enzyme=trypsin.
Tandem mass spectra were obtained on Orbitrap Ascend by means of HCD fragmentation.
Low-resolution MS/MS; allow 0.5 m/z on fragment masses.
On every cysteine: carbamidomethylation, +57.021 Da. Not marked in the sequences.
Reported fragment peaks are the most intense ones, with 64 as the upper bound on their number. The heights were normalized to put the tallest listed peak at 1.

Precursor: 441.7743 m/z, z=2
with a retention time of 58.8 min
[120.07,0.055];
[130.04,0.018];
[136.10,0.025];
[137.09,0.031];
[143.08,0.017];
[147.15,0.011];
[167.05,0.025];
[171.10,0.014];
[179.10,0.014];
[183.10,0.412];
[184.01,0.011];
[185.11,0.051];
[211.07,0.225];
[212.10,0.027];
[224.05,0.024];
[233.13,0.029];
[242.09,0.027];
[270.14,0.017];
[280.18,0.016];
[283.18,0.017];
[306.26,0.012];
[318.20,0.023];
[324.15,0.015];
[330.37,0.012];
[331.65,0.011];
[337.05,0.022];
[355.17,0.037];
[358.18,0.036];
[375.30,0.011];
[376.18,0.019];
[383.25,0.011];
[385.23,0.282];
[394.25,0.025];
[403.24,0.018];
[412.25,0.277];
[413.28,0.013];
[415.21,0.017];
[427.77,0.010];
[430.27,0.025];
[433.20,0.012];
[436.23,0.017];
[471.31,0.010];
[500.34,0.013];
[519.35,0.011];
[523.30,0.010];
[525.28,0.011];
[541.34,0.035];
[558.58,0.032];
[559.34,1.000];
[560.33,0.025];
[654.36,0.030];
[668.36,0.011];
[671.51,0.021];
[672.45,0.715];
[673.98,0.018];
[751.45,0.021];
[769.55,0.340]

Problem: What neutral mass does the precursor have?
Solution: In daltons, 881.534, from (m/z − 1.00728) × 2.

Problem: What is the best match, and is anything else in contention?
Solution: LPLFGLGR(+10) (prob. 0.99)

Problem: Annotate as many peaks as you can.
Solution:
* 120.07 = Imm-F
* 167.05 = y1-H2O
* 183.10 = a2
* 185.11 = y1
* 211.07 = b2
* 224.05 = y2-H2O
* 242.09 = y2
* 355.17 = y3
* 385.23 = y7++
* 394.25 = y4-H2O
* 412.25 = y4
* 413.28 = y4 isotope
* 541.34 = y5-H2O
* 559.34 = y5
* 560.33 = y5 isotope
* 654.36 = y6-H2O
* 672.45 = y6
* 751.45 = y7-H2O
* 769.55 = y7

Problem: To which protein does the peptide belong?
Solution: Small ribosomal subunit protein mS34 (MRPS34, P82930), residues 71 to 78.

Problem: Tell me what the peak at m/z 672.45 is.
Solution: That peak, m/z 672.45, is y6: the last 6 residues (LFGLGR), charge 1+.

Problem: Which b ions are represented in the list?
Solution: b2.